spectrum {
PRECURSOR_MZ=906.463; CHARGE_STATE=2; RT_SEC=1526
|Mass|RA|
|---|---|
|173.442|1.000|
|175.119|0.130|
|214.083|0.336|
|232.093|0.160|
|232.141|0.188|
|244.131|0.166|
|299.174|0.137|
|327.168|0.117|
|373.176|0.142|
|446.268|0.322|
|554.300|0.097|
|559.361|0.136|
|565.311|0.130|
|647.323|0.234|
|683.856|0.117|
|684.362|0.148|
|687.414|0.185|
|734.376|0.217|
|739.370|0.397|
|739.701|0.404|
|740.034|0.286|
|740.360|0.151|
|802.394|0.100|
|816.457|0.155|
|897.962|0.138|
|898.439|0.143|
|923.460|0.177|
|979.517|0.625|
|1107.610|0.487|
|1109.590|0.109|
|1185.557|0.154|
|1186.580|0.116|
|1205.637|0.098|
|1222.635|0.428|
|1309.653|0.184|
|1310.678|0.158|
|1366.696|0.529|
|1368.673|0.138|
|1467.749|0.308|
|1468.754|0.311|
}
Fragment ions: 175.119 -> y1 +R; 232.141 -> y2 +G; 446.268 -> y4 +TL; 559.361 -> y5 +I; 687.414 -> y6 +Q; 816.457 -> y7 +E; 979.517 -> y8 +Y; 1107.610 -> y9 +K; 1222.635 -> y10 +N(deam); 1309.653 -> y11 +S; 1366.696 -> y12 +G; 683.856 -> y12++; 1467.749 -> y13 +T; 734.376 -> y13++; 232.093 -> b3 +GSS; 1205.637 -> y10-NH3; 214.083 -> b3-H2O; 327.168 -> b4-H2O; 897.962 -> precursor-NH3++; 244.131 -> int N(deam)K; 684.362 -> y12++ 13C; 1468.754 -> y13 13C
Candidate: GSSLTGSN(deam)KYEQITLGR (confidence 0.99)
Molecular formula: C76H126N22O29
Calculated mass: 1810.9061 Da
Matched intensity: 57%
Protein match: Outer membrane protein transport protein, Ompp1/FadL/TodX family (HMPREF0397_0080, D5RA45)
Organism: Fusobacterium nucleatum
Precursor neutral mass: 1810.911 Da

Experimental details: The sample was taken from Fusobacterium nucleatum subsp. nucleatum ATCC 23726. Digestion was done with trypsin. How were the spectra acquired? On Orbitrap Fusion, using HCD.